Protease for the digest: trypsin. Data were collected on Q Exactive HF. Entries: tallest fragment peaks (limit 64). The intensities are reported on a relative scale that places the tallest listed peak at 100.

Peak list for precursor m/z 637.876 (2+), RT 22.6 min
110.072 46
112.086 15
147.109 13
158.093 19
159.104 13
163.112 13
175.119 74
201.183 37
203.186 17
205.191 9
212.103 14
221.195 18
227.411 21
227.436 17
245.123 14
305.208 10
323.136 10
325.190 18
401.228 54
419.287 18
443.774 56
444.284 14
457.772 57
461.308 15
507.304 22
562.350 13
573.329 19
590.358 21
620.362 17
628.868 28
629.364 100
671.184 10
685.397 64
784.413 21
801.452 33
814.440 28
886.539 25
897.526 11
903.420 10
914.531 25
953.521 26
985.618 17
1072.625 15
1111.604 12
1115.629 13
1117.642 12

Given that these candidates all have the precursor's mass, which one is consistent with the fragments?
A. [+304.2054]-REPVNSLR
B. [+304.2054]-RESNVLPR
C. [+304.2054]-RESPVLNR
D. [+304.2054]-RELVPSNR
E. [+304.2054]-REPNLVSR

E, sequence [+304.2054]-REPNLVSR.

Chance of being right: 95%
Ion assignments:
| m/z | ion |
|---|---|
| 175.119 | y1 |
| 685.397 | y6 |
| 814.440 | y7 |
| 461.308 | b1 |
| 590.358 | b2 |
| 801.452 | b4 |
| 401.228 | b4 2+ |
| 914.531 | b5 |
| 457.772 | b5 2+ |
| 507.304 | b6 2+ |
| 158.093 | y1-NH3 |
| 245.123 | y2-NH3 |
| 573.329 | b2-NH3 |
| 784.413 | b4-NH3 |
| 886.539 | a5 |
| 628.868 | parent-H2O 2+ |
| 629.364 | parent-NH3 2+ |
| 212.103 | internal-PN |
| 112.086 | R-NH3 immonium |